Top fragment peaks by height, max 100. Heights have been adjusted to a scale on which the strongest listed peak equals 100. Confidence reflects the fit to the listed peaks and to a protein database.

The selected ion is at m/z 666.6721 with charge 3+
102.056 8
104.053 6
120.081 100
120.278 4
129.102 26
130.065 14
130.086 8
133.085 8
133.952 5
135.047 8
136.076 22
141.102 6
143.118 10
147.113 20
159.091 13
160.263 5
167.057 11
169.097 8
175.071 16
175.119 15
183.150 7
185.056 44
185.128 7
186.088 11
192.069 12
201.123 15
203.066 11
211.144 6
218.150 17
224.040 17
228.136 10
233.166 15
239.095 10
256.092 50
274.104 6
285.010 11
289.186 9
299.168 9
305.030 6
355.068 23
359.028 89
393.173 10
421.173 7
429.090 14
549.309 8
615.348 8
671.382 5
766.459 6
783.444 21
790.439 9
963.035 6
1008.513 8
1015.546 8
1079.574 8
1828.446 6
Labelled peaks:
104.053	M immonium
120.081	F immonium
129.102	y1-H2O
130.086	y1-NH3
147.113	y1
175.071	a2
185.056	b2-H2O
185.128	internal LA
186.088	internal NA
201.123	y2-NH3
203.066	b2
218.150	y2
228.136	internal LN
256.092	b3-H2O
274.104	b3
289.186	y3
421.173	b4
549.309	y5
790.439	y7
1008.513	y9
1079.574	y10
ID: DSAFLNASLAAM[Oxidation]QLM[Oxidation]IAAK 99%
PTMs: oxidation on M12 and oxidation on M15 | Chemical formula: C86H144N22O28S2 | Calculated monoisotopic mass: 1996.9962 Da | Precursor mass error: -0.9 ppm | Cleavages seen: 10 of 18 | Protein match: Putative NAD(P)H nitroreductase YodC (yodC, P81102) | Position in protein: 127-145 | Organism: Bacillus subtilis

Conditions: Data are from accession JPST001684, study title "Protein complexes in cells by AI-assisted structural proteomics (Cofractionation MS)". Sample organism: Bacillus subtilis subsp. subtilis str. 168. Conditions of this sample: strain: 168. Digestion was done with trypsin. MS used: Q Exactive.